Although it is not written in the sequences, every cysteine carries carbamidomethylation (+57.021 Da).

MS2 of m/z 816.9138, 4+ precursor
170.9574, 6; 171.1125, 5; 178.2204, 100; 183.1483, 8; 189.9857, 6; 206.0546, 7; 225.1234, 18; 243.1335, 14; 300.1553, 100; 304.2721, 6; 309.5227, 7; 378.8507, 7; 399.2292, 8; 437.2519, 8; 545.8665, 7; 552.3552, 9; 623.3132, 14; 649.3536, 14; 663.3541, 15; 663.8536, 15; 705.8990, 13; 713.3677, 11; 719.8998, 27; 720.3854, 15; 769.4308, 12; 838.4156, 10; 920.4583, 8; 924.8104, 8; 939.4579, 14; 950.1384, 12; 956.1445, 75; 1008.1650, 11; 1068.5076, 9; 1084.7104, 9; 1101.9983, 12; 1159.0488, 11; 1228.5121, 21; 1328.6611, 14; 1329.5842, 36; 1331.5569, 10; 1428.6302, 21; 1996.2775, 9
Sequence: [Acetyl]-SIGVPIK[GG]VLHEAEGHIVTCETNTGEVYR
Certainty: highly likely, 90%
Also possible: none
PTMs: acetylation on the N-terminus and a diglycine remnant of ubiquitin on K7; Formula: C141H226N40O47S; Calculated mass: 3263.6245 Da; Precursor error: +0.5 ppm; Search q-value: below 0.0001; Protein's organism: Homo sapiens; Precursor neutral mass: 3263.626 Da; Order not shown by the fragments: S1-I2, P5-I6, K7-I16, N22-T23, G24-E25, V26-R28
Marked peaks: b3 (300.1553); y24^3+ (956.1445); y11 (1329.5842); y10 (1228.5121); y12 (1428.6302); b2-H2O (225.1234); y22^2+ (1328.6611); y5 (623.3132); b2 (243.1335); y8 (939.4579); y26^3+ (1008.1650); y7 (838.4156); y9 (1068.5076); internal-VPIK[GG] (552.3552); y3 (437.2519); b4 (399.2292); internal-IG (171.1125)

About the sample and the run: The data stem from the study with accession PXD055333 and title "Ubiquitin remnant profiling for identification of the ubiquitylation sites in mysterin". Organism(s): Homo sapiens. Recorded for this sample: strain: HEK293T; material: cells; genotype: mysterin ATPase mutant (K2426A/K2775A) overexpression; extract: K-ε-GG ubiquitin remnant peptide enrichment. Enzymatic digestion was performed using trypsin. Data were collected with HCD fragmentation on Orbitrap Fusion Lumos.